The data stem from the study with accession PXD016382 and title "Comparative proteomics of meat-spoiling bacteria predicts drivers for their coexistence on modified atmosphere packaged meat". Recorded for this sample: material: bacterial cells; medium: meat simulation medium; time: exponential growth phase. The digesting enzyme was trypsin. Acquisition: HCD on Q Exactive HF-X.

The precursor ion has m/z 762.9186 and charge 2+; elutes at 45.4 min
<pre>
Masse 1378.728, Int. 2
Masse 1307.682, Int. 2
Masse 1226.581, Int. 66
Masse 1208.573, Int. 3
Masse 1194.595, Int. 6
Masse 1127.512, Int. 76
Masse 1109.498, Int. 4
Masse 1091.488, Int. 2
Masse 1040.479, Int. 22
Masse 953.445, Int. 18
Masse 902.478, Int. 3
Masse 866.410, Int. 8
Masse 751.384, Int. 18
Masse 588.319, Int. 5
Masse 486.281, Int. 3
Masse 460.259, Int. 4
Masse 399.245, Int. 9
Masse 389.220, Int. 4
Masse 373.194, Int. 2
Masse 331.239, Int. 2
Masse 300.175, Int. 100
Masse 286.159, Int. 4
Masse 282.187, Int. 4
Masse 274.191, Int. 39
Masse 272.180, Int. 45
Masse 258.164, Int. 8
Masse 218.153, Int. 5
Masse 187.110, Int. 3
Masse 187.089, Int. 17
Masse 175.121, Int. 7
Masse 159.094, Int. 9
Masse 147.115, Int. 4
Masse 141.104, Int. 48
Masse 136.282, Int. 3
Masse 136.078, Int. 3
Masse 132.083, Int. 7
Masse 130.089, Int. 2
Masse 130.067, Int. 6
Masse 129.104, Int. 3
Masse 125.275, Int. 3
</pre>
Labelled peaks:
y1-H2O 129.10
y1-NH3 130.09
imm Y 136.08
y1 147.12
y2 218.15
y3 331.24
b8 902.48
b10 1194.60
b11 1307.68
b12 1378.73
Call: VFREEGLAYELAK (fairly high, 90%)
PTMs: none; Monoisotopic mass: 1523.7984 Da; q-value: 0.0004; Source protein: Arginine--tRNA ligase (argS, A0A2X0RJB0); Location: 234-246; Species: Brochothrix thermosphacta; Measured neutral mass: 1523.823 Da; Order taken from the database: V1-A8, Y9-E10
Probable co-eluting peptide: LWVSSSDYQADVR, charge 2, m/z 763.38; its peaks: y1 175.12, y2 274.19, b2 300.18, y3 389.22, b3 399.25, y4 460.26, b4 486.28, y5 588.32, y6 751.38, y7 866.41, y8 953.45, y9 1040.48, y10 1127.51, y11 1226.58